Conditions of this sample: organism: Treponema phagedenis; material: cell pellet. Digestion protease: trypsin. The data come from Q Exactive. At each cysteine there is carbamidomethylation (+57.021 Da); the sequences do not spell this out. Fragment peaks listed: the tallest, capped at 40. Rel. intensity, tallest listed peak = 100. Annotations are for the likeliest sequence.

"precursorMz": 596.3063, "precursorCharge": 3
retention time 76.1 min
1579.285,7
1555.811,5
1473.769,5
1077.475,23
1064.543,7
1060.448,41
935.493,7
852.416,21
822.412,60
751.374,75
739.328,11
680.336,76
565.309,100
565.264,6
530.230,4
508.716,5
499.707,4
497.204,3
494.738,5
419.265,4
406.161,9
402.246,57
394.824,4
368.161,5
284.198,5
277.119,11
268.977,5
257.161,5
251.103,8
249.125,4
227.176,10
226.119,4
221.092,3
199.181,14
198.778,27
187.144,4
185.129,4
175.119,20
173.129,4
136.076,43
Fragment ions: 136.076: Y immonium | 175.119: y1 | 185.129: internal LA | 199.181: a2 | 221.092: internal GY | 227.176: b2 | 249.125: internal FE-CO | 257.161: y2-NH3 | 277.119: internal FE | 284.198: b3 | 368.161: internal GYF | 402.246: y4 | 406.161: internal FEE | 497.204: internal GYFE | 565.309: y5 | 680.336: y6 | 751.374: y7 | 822.412: y8 | 852.416: b7 | 935.493: y9 | 1064.543: y10
Likeliest peptide: ILGYFEELAADYGAVR
Posterior probability: 0.99
Also possible: none
Modifications: none | Molecular formula: C83H123N19O25 | Calculated monoisotopic mass: 1785.8938 Da | Precursor mass error: +1.9 ppm | Matched intensity: 75% | Backbone bonds with an ion: 10 of 15 | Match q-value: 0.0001